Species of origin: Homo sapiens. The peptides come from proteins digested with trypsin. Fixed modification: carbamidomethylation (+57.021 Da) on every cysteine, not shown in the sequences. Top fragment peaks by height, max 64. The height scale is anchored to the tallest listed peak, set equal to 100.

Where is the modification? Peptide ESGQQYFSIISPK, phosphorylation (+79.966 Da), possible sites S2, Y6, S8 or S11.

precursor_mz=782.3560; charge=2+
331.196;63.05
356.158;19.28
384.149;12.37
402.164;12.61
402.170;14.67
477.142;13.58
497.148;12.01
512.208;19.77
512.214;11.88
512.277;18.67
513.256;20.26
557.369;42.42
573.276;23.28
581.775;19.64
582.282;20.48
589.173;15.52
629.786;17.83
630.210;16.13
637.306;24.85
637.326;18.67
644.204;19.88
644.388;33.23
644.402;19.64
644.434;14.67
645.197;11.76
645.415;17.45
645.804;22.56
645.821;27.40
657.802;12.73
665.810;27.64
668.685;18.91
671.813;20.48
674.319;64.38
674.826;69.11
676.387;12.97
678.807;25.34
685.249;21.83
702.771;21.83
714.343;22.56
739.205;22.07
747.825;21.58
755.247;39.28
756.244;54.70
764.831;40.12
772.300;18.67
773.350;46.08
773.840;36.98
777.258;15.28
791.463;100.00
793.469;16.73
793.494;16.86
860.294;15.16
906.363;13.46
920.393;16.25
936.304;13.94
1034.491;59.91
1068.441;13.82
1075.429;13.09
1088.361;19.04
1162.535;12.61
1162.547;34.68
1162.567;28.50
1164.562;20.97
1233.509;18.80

y6 at 644.402 and y7 at 791.463: consistent with Y6, not with S8. Y6, not S2, is consistent with y11++ at 674.319, y8 at 1034.491 and y9 at 1162.547. With the modification on Y6 there is a fit to y3 at 331.196, y5 at 557.369 and y7 at 791.463; with it on S11 there is not. The site is Y6, that is, ESGQQY(ph)FSIISPK.

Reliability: confident, 99%
Fragment annotation: 331.196: y3, 384.149: b4-H2O, 402.164: b4, 512.208: b5-H2O, 557.369: y5, 573.276: y9-NH3++, 581.775: y9++, 582.282: y9++ isotope, 637.306: y10-NH3++, 644.402: y6, 645.804: y10++, 665.810: y11-NH3++, 674.319: y11++, 674.826: y11++ isotope, 755.247: b6-H2O, 773.350: precursor-H2O++, 773.840: precursor-NH3++, 791.463: y7, 1034.491: y8, 1162.547: y9, 1233.509: b10